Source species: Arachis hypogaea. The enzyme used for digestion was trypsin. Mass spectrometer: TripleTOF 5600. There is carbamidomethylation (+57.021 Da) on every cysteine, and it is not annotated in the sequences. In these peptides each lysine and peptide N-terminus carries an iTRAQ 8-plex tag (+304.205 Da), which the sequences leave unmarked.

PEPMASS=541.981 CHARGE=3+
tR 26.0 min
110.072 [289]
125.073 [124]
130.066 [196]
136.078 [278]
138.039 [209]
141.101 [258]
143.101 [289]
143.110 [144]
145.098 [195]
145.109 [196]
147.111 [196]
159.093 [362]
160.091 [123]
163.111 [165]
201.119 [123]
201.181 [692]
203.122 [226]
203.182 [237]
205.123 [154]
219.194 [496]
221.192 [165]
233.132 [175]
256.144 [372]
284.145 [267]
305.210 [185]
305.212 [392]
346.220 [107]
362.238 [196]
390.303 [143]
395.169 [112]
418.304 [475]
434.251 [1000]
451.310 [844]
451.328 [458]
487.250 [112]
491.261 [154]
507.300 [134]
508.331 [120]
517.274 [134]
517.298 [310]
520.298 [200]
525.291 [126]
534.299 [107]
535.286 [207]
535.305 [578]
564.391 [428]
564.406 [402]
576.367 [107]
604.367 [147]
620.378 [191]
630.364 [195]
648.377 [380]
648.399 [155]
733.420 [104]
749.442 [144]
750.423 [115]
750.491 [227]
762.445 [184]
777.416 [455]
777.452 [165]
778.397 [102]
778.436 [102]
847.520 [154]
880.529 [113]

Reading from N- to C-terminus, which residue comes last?
Lysine, symbol K.

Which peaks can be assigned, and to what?
159.093 [W immonium], 305.210 [whole tag], 434.251 [b1], 451.310 [y1], 507.300 [a2], 517.298 [b2-H2O], 535.305 [b2], 564.406 [y2], 620.378 [a3], 630.364 [b3-H2O], 648.377 [b3], 733.420 [y3-NH3], 750.491 [y3], 777.416 [b4], 847.520 [y4]

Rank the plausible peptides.
ETIEPWLK
Conf.: 0.99

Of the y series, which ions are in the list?
y1, y2, y3 and y4.